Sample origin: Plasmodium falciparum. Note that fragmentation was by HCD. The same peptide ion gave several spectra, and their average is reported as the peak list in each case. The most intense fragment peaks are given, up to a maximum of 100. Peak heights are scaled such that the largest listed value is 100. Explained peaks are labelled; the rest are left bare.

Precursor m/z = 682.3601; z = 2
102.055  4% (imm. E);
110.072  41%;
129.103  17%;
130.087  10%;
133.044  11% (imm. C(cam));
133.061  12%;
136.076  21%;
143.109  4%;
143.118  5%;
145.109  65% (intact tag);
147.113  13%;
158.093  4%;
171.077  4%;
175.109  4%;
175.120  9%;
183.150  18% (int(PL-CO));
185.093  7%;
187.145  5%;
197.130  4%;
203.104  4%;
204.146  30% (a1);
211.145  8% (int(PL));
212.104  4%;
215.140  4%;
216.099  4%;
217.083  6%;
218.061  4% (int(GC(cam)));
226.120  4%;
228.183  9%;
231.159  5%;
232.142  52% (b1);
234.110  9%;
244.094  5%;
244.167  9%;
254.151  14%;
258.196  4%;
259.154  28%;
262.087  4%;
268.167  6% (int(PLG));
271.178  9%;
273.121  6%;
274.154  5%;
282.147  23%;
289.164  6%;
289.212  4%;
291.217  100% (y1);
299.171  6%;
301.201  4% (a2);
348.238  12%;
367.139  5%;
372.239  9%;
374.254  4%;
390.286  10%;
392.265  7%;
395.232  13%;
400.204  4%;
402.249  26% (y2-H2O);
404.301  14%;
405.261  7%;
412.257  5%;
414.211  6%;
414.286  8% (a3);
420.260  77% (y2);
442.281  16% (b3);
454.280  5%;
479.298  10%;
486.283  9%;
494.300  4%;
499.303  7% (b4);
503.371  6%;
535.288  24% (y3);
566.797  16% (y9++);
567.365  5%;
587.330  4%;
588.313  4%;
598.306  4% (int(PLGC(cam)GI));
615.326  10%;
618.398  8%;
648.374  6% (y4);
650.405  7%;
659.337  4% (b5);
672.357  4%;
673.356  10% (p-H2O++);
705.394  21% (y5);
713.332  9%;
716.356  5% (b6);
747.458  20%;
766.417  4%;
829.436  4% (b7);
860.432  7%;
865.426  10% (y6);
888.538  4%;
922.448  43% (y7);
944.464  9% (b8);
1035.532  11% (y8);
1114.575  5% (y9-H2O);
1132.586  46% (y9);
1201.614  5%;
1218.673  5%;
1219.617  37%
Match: (itraq4)-SPLGC(cam)GIDEK(itraq4)
Estimated confidence: confident, 99%
Mods: an iTRAQ 4-plex tag on the N-terminus, carbamidomethylation on C5 and an iTRAQ 4-plex tag on K10
Theoretical neutral mass: 1362.7057 Da